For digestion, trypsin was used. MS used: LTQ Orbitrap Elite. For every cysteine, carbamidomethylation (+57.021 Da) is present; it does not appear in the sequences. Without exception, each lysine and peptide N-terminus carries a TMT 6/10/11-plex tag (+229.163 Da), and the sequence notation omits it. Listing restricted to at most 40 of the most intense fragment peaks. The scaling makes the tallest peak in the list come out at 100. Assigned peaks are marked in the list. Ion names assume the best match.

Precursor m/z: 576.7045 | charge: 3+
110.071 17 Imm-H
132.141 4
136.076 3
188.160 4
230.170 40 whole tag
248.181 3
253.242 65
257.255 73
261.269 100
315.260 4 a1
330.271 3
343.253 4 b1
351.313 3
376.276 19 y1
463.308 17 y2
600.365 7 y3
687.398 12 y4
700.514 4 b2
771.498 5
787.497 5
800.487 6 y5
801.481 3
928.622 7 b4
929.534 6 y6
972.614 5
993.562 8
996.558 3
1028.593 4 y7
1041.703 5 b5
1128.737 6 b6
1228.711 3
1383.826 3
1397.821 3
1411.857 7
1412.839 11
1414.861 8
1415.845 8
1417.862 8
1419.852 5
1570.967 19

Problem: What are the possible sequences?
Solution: LKVELSHSK
Assignment confidence: confident
Other contenders: -

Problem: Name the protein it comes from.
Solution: RNA-binding protein 4 (MGAL_10B054948, A0A8B6F942), residues 77 to 85.

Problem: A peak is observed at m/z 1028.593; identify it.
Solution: m/z 1028.593 is labelled y7, which refers to the last 7 residues (VELSHSK), charge 1+.

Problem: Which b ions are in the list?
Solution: b1, b2, b4, b5 and b6.